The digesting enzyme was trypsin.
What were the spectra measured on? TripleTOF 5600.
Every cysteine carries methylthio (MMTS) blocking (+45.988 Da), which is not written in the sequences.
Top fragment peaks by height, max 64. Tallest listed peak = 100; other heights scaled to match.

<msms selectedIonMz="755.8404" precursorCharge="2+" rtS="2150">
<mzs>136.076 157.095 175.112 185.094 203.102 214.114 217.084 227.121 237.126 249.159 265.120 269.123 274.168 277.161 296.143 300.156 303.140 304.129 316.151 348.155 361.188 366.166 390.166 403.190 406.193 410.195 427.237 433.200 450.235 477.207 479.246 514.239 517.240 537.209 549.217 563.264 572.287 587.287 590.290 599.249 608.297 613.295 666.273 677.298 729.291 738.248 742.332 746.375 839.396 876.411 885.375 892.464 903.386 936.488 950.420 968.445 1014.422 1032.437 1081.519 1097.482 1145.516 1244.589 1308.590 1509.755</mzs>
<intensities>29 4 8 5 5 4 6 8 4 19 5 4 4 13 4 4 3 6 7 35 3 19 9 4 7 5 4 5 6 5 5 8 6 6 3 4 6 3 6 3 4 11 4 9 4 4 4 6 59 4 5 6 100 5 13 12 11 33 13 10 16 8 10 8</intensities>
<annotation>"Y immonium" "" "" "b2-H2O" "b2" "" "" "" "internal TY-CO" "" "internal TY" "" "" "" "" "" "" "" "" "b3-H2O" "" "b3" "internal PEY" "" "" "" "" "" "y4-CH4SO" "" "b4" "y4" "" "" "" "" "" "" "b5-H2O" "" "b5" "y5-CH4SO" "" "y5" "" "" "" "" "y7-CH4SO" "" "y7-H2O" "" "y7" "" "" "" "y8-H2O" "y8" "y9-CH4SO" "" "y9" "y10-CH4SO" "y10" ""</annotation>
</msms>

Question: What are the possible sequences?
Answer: TTYLEPEYM(+15.99)GYK (0.99)

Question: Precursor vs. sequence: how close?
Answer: Calc. m/z 755.8422, error -2.3 ppm.

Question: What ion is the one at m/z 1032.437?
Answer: The annotation at m/z 1032.437 is y8, which stands for the last 8 residues (EPEYMGYK), charge 1+.

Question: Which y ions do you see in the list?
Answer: y4, y5, y7, y8, y9 and y10.

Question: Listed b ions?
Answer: b2, b3, b4 and b5.